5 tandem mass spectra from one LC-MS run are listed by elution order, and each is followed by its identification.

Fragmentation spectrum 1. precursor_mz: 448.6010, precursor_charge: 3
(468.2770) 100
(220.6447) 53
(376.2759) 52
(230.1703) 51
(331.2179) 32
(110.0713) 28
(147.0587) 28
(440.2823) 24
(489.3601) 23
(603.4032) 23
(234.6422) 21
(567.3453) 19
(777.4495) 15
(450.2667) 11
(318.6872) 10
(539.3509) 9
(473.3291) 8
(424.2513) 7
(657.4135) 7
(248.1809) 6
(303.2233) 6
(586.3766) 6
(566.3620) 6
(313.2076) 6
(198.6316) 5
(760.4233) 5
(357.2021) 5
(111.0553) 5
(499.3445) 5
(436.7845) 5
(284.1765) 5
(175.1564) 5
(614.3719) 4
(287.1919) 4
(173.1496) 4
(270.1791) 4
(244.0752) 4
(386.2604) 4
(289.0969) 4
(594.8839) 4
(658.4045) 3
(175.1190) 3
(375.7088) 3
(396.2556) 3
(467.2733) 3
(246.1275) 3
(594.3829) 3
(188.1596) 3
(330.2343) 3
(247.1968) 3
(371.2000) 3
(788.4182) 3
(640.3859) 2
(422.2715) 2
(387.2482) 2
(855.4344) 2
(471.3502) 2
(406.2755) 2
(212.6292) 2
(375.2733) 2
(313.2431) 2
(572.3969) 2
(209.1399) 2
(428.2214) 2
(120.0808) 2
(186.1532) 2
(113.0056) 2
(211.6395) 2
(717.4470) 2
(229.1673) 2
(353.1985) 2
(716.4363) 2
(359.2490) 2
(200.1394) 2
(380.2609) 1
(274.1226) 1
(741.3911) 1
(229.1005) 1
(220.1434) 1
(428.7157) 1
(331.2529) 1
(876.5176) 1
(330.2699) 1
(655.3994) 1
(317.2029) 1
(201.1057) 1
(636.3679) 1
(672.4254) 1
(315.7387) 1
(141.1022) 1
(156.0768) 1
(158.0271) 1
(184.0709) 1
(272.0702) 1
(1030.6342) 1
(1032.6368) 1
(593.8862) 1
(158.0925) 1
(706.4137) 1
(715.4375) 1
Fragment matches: 376.28 (y1 +K[+229.1629]) | 489.36 (y2 +L) | 603.40 (y3 +N) | 777.45 (y4 +C[+71.0371]) | 876.52 (y5 +V) | 331.22 (b1 +[+229.1629]-T) | 468.28 (b2 +H) | 234.64 (b2^2) | 567.35 (b3 +V) | 284.18 (b3^2) | 741.39 (b4 +C[+71.0371]) | 371.20 (b4^2) | 855.43 (b5 +N) | 428.22 (b5^2) | 359.25 (y1-NH3) | 471.35 (y2-H2O) | 586.38 (y3-NH3) | 760.42 (y4-NH3) | 450.27 (b2-H2O) | 303.22 (a1) | 440.28 (a2) | 539.35 (a3) | 246.13 (internal-VC[+71.0371]-CO) | 274.12 (internal-VC[+71.0371]) | 289.10 (internal-C[+71.0371]N) | 110.07 (imm H) | 230.17 (tag ion)
Best candidate: [+229.1629]-THVC[+71.0371]NLK[+229.1629]
Assignment confidence: 0.90
From protein: Muskelin (MKLN1, Q9UL63)
Protein positions: 79-85

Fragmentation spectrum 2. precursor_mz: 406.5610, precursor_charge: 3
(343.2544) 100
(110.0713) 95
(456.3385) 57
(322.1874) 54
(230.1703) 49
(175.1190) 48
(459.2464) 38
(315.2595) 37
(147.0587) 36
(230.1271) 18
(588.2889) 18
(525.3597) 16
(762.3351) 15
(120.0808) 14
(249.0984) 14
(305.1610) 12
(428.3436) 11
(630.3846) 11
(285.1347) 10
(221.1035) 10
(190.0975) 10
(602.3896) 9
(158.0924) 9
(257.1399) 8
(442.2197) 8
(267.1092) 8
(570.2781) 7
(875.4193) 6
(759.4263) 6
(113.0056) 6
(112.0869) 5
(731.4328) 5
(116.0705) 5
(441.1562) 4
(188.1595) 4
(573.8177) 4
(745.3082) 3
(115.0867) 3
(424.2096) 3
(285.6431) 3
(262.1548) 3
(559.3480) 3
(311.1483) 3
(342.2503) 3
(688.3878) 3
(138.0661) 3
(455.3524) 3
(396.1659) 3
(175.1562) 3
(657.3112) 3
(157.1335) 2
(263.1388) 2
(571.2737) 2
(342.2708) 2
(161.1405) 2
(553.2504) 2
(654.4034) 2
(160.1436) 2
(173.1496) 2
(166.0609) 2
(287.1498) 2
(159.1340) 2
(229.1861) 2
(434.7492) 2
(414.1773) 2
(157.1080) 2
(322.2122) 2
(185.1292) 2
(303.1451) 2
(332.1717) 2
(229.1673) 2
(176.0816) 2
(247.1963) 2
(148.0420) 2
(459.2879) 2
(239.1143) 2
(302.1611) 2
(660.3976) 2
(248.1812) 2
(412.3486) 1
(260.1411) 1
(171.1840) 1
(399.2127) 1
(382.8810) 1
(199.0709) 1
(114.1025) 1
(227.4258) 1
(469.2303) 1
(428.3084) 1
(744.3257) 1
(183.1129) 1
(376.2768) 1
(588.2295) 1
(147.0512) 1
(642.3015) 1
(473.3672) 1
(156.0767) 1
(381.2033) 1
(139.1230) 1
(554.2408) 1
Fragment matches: 175.12 (y1 +R) | 322.19 (y2 +F) | 459.25 (y3 +H) | 230.13 (y3^2) | 588.29 (y4 +E) | 762.34 (y5 +C[+71.0371]) | 875.42 (y6 +L) | 343.25 (b1 +[+229.1629]-L) | 456.34 (b2 +L) | 630.38 (b3 +C[+71.0371]) | 759.43 (b4 +E) | 157.11 (y1-H2O) | 158.09 (y1-NH3) | 305.16 (y2-NH3) | 442.22 (y3-NH3) | 570.28 (y4-H2O) | 285.64 (y4-H2O^2) | 744.33 (y5-H2O) | 745.31 (y5-NH3) | 315.26 (a1) | 428.34 (a2) | 602.39 (a3) | 731.43 (a4) | 239.11 (internal-EH-CO) | 249.10 (internal-EH-H2O) | 257.14 (internal-HF-CO) | 267.11 (internal-EH) | 285.13 (internal-HF) | 396.17 (internal-EHF-H2O) | 414.18 (internal-EHF) | 441.16 (internal-C[+71.0371]EH) | 554.24 (internal-LC[+71.0371]EH) | 110.07 (imm H) | 112.09 (imm R-NH3) | 120.08 (imm F) | 230.17 (tag ion)
Best candidate: [+229.1629]-LLC[+71.0371]EHFR
Assignment confidence: 0.90
From protein: Aminoacyl tRNA synthase complex-interacting multifunctional protein 2 (AIMP2, Q13155)
Protein positions: 141-147

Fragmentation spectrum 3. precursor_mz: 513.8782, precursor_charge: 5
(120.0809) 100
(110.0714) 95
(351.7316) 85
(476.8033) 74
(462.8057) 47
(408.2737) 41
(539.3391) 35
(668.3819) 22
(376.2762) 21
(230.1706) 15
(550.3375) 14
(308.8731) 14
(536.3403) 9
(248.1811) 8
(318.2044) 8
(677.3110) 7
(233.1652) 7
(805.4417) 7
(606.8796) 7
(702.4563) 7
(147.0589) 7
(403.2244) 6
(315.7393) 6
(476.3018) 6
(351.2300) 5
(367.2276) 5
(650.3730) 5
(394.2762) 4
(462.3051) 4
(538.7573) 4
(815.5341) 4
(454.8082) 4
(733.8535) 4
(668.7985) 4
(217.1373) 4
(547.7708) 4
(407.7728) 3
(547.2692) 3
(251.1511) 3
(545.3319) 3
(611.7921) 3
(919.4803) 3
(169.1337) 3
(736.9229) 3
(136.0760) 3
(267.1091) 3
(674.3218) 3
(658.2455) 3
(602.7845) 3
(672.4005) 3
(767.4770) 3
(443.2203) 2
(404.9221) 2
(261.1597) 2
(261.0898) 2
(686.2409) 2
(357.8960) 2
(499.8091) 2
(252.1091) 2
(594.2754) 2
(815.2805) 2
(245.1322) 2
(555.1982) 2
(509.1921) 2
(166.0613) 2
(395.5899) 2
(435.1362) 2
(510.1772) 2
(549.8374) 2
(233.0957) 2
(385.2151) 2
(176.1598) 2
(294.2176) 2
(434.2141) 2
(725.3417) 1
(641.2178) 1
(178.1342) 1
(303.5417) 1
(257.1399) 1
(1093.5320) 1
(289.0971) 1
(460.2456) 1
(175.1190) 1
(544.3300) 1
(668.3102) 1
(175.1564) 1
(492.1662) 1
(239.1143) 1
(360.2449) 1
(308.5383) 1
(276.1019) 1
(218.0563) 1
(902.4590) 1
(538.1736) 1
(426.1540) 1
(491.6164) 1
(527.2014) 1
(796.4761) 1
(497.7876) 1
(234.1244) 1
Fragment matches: 376.28 (y1 +K[+229.1629]) | 539.34 (y2 +Y) | 668.38 (y3 +E) | 805.44 (y4 +H) | 403.22 (y4^2) | 919.48 (y5 +N) | 460.25 (y5^2) | 1093.53 (y6 +C[+71.0371]) | 547.27 (y6^2) | 611.79 (y7^2 +E) | 677.31 (y8^2 +M) | 733.85 (y9^2 +L) | 294.22 (b1^2 +[+229.1629]-K[+229.1629]) | 702.46 (b2 +D) | 351.73 (b2^2) | 815.53 (b3 +L) | 408.27 (b3^2) | 476.80 (b4^2 +H) | 318.20 (b4^3) | 550.34 (b5^2 +F) | 367.23 (b5^3) | 606.88 (b6^2 +L) | 404.92 (b6^3) | 672.40 (b7^2 +M) | 736.92 (b8^2 +E) | 491.62 (b8^3) | 650.37 (y3-H2O) | 902.46 (y5-NH3) | 538.76 (y6-NH3^2) | 602.78 (y7-H2O^2) | 668.31 (y8-H2O^2) | 668.80 (y8-NH3^2) | 725.34 (y9-NH3^2) | 217.14 (internal-LM-CO) | 233.10 (internal-ME-CO) | 233.17 (internal-FL-CO) | 239.11 (internal-HE-CO) | 245.13 (internal-LM) | 251.15 (internal-LH) | 252.11 (internal-NH) | 261.09 (internal-ME) | 261.16 (internal-FL) | 267.11 (internal-HE) | 289.10 (internal-C[+71.0371]N) | 426.15 (internal-C[+71.0371]NH) | 435.14 (internal-MEC[+71.0371]) | 555.20 (internal-EC[+71.0371]NH) | 110.07 (imm H) | 120.08 (imm F) | 136.08 (imm Y) | 230.17 (tag ion) | 547.77 (y6^2 isotope)
Best candidate: [+229.1629]-K[+229.1629]DLHFLMEC[+71.0371]NHEYK[+229.1629]
Assignment confidence: 0.90
From protein: Sorting nexin-9 (SNX9, Q9Y5X1)
Protein positions: 484-497

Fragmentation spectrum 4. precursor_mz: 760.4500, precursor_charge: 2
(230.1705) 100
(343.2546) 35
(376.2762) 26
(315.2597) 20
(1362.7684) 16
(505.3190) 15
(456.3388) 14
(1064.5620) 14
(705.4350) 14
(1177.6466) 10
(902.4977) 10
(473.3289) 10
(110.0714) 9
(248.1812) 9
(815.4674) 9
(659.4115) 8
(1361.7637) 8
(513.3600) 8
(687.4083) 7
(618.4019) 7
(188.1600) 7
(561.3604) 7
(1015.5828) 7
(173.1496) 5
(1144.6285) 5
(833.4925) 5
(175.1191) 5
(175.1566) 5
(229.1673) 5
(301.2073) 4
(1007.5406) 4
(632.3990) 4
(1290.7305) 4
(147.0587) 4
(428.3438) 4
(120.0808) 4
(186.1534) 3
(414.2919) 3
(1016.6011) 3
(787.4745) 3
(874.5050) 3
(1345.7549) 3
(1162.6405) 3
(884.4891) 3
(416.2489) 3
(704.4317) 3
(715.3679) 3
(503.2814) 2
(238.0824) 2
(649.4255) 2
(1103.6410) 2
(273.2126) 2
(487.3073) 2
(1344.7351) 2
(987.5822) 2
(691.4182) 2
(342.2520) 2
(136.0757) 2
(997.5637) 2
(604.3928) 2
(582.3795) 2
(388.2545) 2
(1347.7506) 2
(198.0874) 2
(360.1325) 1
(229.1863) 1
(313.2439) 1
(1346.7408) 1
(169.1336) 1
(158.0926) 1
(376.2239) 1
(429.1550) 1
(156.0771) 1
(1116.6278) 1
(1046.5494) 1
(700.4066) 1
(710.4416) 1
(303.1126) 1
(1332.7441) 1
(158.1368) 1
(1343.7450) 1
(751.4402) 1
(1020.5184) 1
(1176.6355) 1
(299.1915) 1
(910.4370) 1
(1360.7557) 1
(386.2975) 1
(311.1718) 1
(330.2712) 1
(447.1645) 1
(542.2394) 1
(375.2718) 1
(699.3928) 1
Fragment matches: 376.28 (y1 +K[+229.1629]) | 505.32 (y2 +E) | 618.40 (y3 +I) | 705.44 (y4 +S) | 833.49 (y5 +Q) | 1007.54 (y6 +C[+71.0371]) | 1064.56 (y7 +G) | 1177.65 (y8 +L) | 343.25 (b1 +[+229.1629]-L) | 456.34 (b2 +L) | 513.36 (b3 +G) | 687.41 (b4 +C[+71.0371]) | 815.47 (b5 +Q) | 902.50 (b6 +S) | 1015.58 (b7 +I) | 1144.63 (b8 +E) | 487.31 (y2-H2O) | 1046.55 (y7-H2O) | 884.49 (b6-H2O) | 997.56 (b7-H2O) | 315.26 (a1) | 428.34 (a2) | 659.41 (a4) | 787.47 (a5) | 874.51 (a6) | 987.58 (a7) | 1116.63 (a8) | 751.44 (prec-H2O^2) | 303.11 (internal-C[+71.0371]Q) | 360.13 (internal-GC[+71.0371]Q) | 447.16 (internal-GC[+71.0371]QS) | 230.17 (tag ion)
Best candidate: [+229.1629]-LLGC[+71.0371]QSIEK[+229.1629]
Assignment confidence: 0.90
From protein: Protein ELYS (AHCTF1, Q8WYP5)
Protein positions: 351-359

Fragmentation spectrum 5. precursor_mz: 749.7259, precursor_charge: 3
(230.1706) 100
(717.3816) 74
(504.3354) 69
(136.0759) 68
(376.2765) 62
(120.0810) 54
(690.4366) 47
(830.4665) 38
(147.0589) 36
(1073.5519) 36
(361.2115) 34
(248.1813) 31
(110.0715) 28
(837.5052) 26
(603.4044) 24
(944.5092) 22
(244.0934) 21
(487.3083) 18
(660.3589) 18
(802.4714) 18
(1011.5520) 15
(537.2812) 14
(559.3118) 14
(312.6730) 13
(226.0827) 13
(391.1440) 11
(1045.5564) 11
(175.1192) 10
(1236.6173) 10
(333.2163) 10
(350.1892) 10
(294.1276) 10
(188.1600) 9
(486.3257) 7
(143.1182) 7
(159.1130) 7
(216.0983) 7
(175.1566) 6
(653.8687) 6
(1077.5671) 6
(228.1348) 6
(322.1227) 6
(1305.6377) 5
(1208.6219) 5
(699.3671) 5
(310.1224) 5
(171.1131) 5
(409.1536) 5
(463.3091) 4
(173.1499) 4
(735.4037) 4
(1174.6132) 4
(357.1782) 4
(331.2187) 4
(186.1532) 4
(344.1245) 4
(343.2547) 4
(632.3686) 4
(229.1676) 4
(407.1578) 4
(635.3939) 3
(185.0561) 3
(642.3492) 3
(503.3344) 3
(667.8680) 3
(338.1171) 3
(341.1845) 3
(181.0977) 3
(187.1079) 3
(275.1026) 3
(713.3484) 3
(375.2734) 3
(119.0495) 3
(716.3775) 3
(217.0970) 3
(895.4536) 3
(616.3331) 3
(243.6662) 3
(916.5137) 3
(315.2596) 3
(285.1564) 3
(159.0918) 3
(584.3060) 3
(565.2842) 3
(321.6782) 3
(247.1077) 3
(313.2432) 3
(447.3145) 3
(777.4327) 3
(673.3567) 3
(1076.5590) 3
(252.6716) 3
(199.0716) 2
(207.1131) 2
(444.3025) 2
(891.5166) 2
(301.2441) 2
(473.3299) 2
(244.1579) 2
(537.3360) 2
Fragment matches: 376.28 (y1 +K[+229.1629]) | 504.34 (y2 +Q) | 252.67 (y2^2) | 603.40 (y3 +V) | 690.44 (y4 +S) | 837.51 (y5 +F) | 1011.55 (y6 +C[+71.0371]) | 1174.61 (y7 +Y) | 895.45 (y13^2) | 361.21 (b1 +[+229.1629]-M) | 559.31 (b3 +PT) | 660.36 (b4 +T) | 717.38 (b5 +G) | 830.47 (b6 +I) | 944.51 (b7 +N) | 1073.55 (b8 +E) | 1236.62 (b9 +Y) | 486.33 (y2-H2O) | 487.31 (y2-NH3) | 244.16 (y2-NH3^2) | 642.35 (b4-H2O) | 699.37 (b5-H2O) | 333.22 (a1) | 632.37 (a4) | 802.47 (a6) | 916.51 (a7) | 1045.56 (a8) | 1208.62 (a9) | 143.12 (internal-GI-CO) | 159.11 (internal-SV-CO) | 171.11 (internal-GI) | 187.11 (internal-SV) | 216.10 (internal-NE-CO) | 226.08 (internal-NE-H2O) | 228.13 (internal-IN) | 244.09 (internal-NE) | 285.16 (internal-GIN) | 294.13 (internal-C[+71.0371]F-CO) | 310.12 (internal-YC[+71.0371]-CO) | 322.12 (internal-C[+71.0371]F) | 338.12 (internal-YC[+71.0371]) | 357.18 (internal-INE) | 391.14 (internal-C[+71.0371]FS-H2O) | 407.16 (internal-NEY) | 409.15 (internal-C[+71.0371]FS) | 584.31 (internal-PTTGIN) | 120.08 (imm F) | 136.08 (imm Y) | 230.17 (tag ion)
Best candidate: [+229.1629]-MPTTGINEYC[+71.0371]FSVQK[+229.1629]
Assignment confidence: 0.90
From protein: Guanine nucleotide-binding protein subunit alpha-15 (GNA15, P30679)
Protein positions: 187-201

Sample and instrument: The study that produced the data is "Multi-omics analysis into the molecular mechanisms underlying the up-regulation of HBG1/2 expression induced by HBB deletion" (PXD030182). Source species: Homo sapiens. The study asks how homozygous knockout of HBB in the human erythroid progenitor cell line HUDEP2 leads to up-regulation of HBG1/2 (fetal globin). Wild-type and HBB-knockout cells (three biological replicates each) were compared by ATAC-seq, RNA-seq, TMT-labelled proteomics and TiO2-enriched phosphoproteomics. Recorded for this sample: strain: HUDEP2; material: cells; mixed conditions: wild type and HBB knockout. Proteolysis: trypsin. The fragmentation method was HCD, and the measurements were made on LTQ Orbitrap.